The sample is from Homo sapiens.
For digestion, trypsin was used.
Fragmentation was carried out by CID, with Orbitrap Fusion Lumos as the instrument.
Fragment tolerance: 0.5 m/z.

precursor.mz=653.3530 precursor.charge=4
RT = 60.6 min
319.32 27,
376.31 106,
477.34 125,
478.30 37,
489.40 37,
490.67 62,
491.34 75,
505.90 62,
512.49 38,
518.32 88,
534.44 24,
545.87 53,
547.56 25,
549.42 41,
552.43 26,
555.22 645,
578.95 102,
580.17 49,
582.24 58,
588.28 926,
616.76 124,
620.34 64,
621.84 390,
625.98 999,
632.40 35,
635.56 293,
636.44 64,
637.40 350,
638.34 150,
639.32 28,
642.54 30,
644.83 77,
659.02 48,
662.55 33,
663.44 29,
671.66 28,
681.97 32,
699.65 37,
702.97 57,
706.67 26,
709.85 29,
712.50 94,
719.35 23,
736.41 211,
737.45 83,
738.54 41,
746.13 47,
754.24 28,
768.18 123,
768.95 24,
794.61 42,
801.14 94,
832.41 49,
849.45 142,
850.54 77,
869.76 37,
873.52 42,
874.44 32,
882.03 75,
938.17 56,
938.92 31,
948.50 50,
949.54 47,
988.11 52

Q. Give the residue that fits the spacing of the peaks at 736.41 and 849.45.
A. Gap of 113.04 observed, consistent with residue mass 113.08 for leucine or isoleucine (L/I).

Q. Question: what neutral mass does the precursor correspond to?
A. It is 2609.383 Da, since (m/z − 1.00728) × 4 gives that value.

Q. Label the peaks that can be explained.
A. 625.98 (b15^3), 588.28 (b14^3), 555.22 (b13^3), 637.40 (y3), 635.56 (b10^2), 736.41 (y4), 638.34 (y3 13C), 849.45 (y5), 477.34 (y2), 768.18 (b12^2), 376.31 (y1), 801.14 (y12^2), 737.45 (y4 13C), 850.54 (y5 13C), 948.50 (y6), 873.52 (b6), 478.30 (y2 13C)

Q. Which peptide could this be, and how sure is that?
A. (+229.16)-VTLMAQHGSDQHQVLVC(+57.02)TK(+229.16) [99%]

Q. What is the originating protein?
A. CST complex subunit TEN1 (TEN1, Q86WV5), residues 42 to 60.

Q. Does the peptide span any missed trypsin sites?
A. None were missed.

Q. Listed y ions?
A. y1, y2, y3, y4, y5, y6 and y12.

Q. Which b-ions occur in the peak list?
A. b6, b10, b12, b13, b14 and b15.